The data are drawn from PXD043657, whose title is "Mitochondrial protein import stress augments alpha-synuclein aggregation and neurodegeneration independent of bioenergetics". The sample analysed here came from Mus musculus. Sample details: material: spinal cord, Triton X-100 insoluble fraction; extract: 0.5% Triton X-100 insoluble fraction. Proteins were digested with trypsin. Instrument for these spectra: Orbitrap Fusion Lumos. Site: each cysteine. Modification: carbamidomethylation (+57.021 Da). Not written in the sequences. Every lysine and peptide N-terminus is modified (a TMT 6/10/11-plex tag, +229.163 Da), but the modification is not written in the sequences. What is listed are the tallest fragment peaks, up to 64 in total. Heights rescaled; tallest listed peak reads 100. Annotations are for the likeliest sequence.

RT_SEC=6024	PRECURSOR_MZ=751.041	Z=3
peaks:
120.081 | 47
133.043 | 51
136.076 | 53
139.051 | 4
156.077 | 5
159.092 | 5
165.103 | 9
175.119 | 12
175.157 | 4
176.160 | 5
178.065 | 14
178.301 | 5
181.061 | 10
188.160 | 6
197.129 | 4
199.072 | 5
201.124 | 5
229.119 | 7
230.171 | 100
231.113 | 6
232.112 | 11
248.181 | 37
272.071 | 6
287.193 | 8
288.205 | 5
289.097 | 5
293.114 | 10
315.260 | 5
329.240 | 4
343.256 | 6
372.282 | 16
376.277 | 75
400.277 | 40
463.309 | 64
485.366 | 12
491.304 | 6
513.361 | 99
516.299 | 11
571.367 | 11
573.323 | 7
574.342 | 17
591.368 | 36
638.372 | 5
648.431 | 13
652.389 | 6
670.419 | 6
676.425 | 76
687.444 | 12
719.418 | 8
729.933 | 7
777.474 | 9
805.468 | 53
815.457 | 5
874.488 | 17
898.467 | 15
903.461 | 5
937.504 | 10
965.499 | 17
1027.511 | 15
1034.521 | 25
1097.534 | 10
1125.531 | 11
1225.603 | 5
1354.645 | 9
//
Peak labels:
376.277: y1 +K
463.309: y2 +S
591.368: y3 +Q
898.467: y5 +FC
1027.511: y6 +E
287.193: b1 +G
400.277: b2 +L
513.361: b3 +L
676.425: b4 +Y
805.468: b5 +E
965.499: b6 +C
1125.531: b7 +C
574.342: y3-NH3
372.282: a2
485.366: a3
648.431: a4
777.474: a5
937.504: a6
1097.534: a7
201.124: VE-CO internal
229.119: VE internal
289.097: CQ internal
293.114: YE internal
120.081: imm F
133.043: imm C(cam)
136.076: imm Y
230.171: whole tag
Match: GLLYECCVEFCQSK (near certain)
Modified residues: only the fixed ones
Theoretical neutral mass: 2250.0889 Da
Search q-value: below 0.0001
Protein match: WD repeat-containing protein 47 (Wdr47, Q8CGF6)
Location: 201-214
Stretches of unproven order: F10-C11